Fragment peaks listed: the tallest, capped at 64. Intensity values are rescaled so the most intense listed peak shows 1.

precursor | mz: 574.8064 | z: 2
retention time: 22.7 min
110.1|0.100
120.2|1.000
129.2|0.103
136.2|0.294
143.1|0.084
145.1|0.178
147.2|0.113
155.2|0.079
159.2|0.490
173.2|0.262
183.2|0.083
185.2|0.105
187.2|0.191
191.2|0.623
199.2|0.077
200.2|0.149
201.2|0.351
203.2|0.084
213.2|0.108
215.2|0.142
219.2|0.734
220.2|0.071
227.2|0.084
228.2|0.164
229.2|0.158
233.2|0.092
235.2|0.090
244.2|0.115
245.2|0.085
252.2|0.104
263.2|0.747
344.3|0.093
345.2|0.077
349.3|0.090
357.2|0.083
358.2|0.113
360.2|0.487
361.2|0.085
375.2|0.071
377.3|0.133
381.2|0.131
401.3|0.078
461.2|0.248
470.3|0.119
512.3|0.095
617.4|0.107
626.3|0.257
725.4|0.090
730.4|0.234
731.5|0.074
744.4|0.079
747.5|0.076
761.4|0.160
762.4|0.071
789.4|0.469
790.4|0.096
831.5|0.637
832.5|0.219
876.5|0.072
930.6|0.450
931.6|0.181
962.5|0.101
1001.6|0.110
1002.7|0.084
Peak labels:
- b2, 219.2
- y8, 831.5
- a2, 191.2
- y9, 930.6
- b2-18, 201.2
- y5, 461.2
- y7, 730.4
- y8 isotope, 832.5
- y9 isotope, 931.6
- y10, 1001.6
- y6, 617.4
- y10 isotope, 1002.7
- b4-18, 401.3
- y7 isotope, 731.5
- y2, 220.2
Proposed peptide: FAVTLRPGSNS (0.99)
Modified residues: none
Share of listed intensity explained: 34%
Bonds covered: 7 of 10
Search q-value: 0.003
Precursor neutral mass: 1147.598 Da
Cleavage: one end was not made by the enzyme
Residues whose order the peaks leave open: P7-S9, N10-S11

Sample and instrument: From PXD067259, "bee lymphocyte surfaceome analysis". Species sampled: Apis mellifera. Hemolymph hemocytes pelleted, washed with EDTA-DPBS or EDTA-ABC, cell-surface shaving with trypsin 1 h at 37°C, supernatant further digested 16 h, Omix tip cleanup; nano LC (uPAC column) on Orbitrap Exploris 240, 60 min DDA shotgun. Recorded for this sample: material: hemocytes; extract: cell-surface tryptic shaving peptides. Cleaved with trypsin. Measured on Orbitrap Exploris 240 (HCD). MS2 resolution: low (0.5 m/z tolerance).